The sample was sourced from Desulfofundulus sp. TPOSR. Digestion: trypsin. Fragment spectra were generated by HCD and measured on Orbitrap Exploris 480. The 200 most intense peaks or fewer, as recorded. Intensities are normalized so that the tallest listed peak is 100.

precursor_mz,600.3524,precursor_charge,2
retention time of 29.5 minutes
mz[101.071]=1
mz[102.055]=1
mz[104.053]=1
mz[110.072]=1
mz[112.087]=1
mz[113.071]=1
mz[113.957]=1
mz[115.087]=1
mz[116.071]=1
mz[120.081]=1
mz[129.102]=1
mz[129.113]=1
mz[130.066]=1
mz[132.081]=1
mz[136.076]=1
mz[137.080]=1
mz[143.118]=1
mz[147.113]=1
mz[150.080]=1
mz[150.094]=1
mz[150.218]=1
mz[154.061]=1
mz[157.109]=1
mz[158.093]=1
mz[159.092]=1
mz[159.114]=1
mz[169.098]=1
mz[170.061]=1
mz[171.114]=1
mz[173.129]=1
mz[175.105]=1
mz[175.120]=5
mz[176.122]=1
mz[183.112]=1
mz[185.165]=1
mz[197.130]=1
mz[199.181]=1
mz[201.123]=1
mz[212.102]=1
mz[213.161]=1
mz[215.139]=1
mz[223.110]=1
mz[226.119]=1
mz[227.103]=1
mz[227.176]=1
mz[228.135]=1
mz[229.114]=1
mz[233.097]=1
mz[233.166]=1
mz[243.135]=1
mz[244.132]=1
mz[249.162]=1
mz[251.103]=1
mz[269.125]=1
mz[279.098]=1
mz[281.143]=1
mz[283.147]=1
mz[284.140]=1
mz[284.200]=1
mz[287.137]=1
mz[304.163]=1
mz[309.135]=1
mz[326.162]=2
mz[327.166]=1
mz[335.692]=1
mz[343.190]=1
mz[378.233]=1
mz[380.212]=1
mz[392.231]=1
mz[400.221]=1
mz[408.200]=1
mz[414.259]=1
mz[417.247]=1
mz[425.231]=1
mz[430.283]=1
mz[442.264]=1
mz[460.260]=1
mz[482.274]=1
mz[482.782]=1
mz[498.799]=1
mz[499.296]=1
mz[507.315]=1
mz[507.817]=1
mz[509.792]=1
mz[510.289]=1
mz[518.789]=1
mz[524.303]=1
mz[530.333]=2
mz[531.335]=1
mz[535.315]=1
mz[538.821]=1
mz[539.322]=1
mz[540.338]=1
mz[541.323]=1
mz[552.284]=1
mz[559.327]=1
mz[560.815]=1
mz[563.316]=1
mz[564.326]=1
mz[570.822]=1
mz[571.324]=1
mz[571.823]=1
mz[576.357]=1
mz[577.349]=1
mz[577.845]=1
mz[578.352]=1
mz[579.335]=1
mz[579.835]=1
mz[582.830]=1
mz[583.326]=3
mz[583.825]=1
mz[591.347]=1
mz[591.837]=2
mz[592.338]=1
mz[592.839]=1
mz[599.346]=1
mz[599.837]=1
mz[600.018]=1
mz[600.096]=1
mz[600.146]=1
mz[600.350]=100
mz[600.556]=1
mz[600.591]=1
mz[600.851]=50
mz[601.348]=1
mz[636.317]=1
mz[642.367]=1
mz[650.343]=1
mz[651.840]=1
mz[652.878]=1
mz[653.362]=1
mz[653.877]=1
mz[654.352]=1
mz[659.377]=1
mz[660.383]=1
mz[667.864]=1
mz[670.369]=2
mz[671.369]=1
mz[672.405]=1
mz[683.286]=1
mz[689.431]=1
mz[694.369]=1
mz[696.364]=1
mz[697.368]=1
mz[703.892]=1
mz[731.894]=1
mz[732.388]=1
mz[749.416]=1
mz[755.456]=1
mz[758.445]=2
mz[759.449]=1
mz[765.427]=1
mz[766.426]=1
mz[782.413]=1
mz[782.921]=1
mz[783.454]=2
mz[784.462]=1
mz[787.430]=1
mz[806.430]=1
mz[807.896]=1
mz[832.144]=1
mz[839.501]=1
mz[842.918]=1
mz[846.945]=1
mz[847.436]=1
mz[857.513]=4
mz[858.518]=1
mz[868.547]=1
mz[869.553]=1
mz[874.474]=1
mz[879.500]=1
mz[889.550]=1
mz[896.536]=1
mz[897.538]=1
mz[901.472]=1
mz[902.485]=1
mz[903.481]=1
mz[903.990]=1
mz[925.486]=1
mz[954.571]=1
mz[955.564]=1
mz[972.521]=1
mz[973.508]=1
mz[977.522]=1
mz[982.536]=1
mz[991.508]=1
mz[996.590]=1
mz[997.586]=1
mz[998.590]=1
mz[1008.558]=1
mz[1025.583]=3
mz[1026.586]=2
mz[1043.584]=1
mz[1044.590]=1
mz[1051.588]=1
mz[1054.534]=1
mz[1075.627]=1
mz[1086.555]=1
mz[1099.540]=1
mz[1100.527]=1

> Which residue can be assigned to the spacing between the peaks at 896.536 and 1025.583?
They sit 129.047 apart, and that matches glutamate (E) (residue mass 129.043).

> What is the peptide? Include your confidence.
WRVVEILER
ID confidence: 99%
Other contenders: -

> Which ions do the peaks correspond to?
600.350 p 2+, 600.851 p 2+ iso1, 175.120 y1, 857.513 y7, 1025.583 b8, 670.369 b5, 326.162 b2-NH3, 758.445 y6, 783.454 b6, 591.837 p-NH3 2+, 530.333 y4, 1026.586 b8 iso1, 896.536 b7, 997.586 a8, 858.518 y7 iso1, 159.092 imm W, 592.338 p-NH3 2+ iso1, 343.190 b2, 601.348 p 2+ iso2, 659.377 y5, 996.590 y8-NH3, 287.137 y2-NH3, 591.347 p-H2O 2+, 784.462 b6 iso1, 897.538 b7 iso1, 671.369 b5 iso1, 400.221 y3-NH3, 507.315 y8 2+, 102.055 imm E, 759.449 y6 iso1, 498.799 y8-NH3 2+, 868.547 a7, 425.231 b3-NH3, 158.093 y1-NH3, 998.590 a8 iso1, 112.087 imm R-NH3, 531.335 y4 iso1, 243.135 int. EI, 541.323 b4, 755.456 a6, 176.122 y1 iso1, 304.163 y2, 507.817 y8 2+ iso1, 417.247 y3, 766.426 b6-NH3, 327.166 b2-NH3 iso1, 869.553 a7 iso1, 524.303 b4-NH3, 215.139 int. EI-CO, 392.231 b6 2+, 839.501 y7-H2O, 660.383 y5 iso1, 129.113 imm R, 157.109 y1-H2O, 592.839 p-NH3 2+ iso2, 1008.558 b8-NH3, 199.181 int. IL-CO, 414.259 a3, 227.176 int. IL, 335.692 b5 2+

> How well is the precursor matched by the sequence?
Error +6.7 ppm vs. calculated m/z 600.3484.